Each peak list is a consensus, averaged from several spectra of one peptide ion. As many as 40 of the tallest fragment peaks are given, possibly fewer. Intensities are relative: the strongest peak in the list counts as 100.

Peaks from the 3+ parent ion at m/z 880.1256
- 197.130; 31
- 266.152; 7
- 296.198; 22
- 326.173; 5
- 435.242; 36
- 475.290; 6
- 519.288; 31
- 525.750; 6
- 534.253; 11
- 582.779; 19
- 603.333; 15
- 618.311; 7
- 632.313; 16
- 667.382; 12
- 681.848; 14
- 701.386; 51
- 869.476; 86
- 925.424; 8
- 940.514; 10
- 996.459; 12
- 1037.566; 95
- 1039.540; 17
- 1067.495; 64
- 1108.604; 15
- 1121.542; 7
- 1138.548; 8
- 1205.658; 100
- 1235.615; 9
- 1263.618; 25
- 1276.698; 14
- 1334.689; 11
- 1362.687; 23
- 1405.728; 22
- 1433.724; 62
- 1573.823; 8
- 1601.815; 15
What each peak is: 475.290 = y4 | 701.386 = y6 +PE | 869.476 = y8 +PA | 435.242 = y8²⁺ | 940.514 = y9 +A | 1037.566 = y10 +P | 519.288 = y10²⁺ | 1108.604 = y11 +A | 1205.658 = y12 +P | 603.333 = y12²⁺ | 1276.698 = y13 +A | 925.424 = b8 | 996.459 = b9 +A | 1067.495 = b10 +A | 534.253 = b10²⁺ | 582.779 = b11²⁺ +P | 1263.618 = b12 +V | 632.313 = b12²⁺ | 1362.687 = b13 +V | 681.848 = b13²⁺ | 1433.724 = b14 +A | 1601.815 = b16 +PA | 1235.615 = a12 | 1334.689 = a13 | 1405.728 = a14 | 1573.823 = a16 | 197.130 = int(PV) | 266.152 = int(PAP) | 296.198 = int(PVV) | 326.173 = int(PEV)
Potential peptides:
#1 SYRFGQGEAAPVVAPAPAPAPEVQTK - near certain
Mods: none
Bonds covered: 13 of 25
From protein: Outer membrane protein A (ompA, P0A910)
Location: 188-213
Species: Escherichia coli
Order not shown by the fragments: S1-E8, P19-A20, P21-E22, V23-K26

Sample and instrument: The sample material stems from Escherichia coli. The experiment used HCD for fragmentation.